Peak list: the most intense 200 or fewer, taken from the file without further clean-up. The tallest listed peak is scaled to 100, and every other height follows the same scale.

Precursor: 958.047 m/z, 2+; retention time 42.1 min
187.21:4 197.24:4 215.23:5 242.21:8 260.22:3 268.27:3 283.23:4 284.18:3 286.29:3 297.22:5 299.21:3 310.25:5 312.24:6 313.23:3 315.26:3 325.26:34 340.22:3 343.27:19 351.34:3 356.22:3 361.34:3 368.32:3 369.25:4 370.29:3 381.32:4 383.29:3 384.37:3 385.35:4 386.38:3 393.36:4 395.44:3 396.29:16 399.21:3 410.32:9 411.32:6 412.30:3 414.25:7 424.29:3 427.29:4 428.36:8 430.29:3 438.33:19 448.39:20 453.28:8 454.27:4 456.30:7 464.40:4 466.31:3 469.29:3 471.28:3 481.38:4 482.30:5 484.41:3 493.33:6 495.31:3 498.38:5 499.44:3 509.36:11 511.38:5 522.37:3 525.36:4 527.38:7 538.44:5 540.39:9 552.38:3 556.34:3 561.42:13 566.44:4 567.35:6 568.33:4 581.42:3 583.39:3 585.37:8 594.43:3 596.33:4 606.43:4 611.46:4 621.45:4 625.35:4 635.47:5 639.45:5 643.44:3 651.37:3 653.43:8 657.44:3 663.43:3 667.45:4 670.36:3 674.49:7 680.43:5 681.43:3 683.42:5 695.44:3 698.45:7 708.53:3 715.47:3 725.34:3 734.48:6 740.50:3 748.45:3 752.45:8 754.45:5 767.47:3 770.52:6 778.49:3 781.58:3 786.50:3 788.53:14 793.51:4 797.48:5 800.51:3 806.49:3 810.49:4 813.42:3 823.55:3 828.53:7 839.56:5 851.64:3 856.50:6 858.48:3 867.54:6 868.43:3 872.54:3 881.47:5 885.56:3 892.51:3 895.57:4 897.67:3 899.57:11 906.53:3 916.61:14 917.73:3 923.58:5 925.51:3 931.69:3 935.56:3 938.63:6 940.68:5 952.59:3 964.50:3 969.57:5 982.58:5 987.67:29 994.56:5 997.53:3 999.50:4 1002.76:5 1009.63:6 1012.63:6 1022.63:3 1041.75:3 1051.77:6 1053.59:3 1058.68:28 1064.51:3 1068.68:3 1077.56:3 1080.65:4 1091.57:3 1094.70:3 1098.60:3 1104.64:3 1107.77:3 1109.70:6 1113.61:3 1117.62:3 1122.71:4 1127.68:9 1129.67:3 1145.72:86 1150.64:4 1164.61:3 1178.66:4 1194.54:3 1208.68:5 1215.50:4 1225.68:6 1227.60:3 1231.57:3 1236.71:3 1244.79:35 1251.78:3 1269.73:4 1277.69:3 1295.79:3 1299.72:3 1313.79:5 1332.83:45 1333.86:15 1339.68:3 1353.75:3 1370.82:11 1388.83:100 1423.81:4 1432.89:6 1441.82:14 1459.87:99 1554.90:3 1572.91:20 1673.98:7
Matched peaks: 242.21 b3, 260.22 y2, 315.26 a4, 325.26 b4-H2O, 343.27 b4, 361.34 y3, 428.36 a5, 430.29 y4-H2O, 438.33 b5-H2O, 448.39 y4, 456.30 b5, 509.36 b6-H2O, 527.38 b6, 561.42 y5, 566.44 b7-H2O, 643.44 a8, 653.43 b8-H2O, 674.49 y6, 752.45 b9-H2O, 788.53 y7, 839.56 b10-H2O, 899.57 y8-NH3, 916.61 y8, 917.73 y8 iso1, 987.67 y9, 1058.68 y10, 1109.70 b13-H2O, 1127.68 b13, 1145.72 y11, 1244.79 y12, 1313.79 y13-H2O, 1370.82 y14-H2O, 1388.83 y14, 1441.82 y15-H2O, 1459.87 y15, 1572.91 y16, 1673.98 y17
Best match: GALTIAGSVSAAQNLISTLK (prob. 0.99)
Monoisotopic mass: 1914.0786 Da; Backbone bonds with an ion: 15 of 19; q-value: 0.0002; Measured neutral mass: 1914.079 Da

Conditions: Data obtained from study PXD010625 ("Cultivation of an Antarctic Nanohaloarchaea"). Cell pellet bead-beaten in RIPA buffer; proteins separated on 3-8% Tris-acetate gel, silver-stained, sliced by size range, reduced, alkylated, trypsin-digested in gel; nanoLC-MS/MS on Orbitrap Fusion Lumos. Experimental condition: run type: fraction series; organism: Candidatus Nanohaloarchaeum antarcticus with Halorubrum lacusprofundi (enrichment co-culture); material: cells (whole cell protein extract); extract: SDS-PAGE gel slice, in-gel trypsin digest; fraction: gel slice below 52 kDa. Digested with trypsin. What were the spectra measured on? Orbitrap Fusion Lumos. Fragment m/z values are accurate only to about 0.5.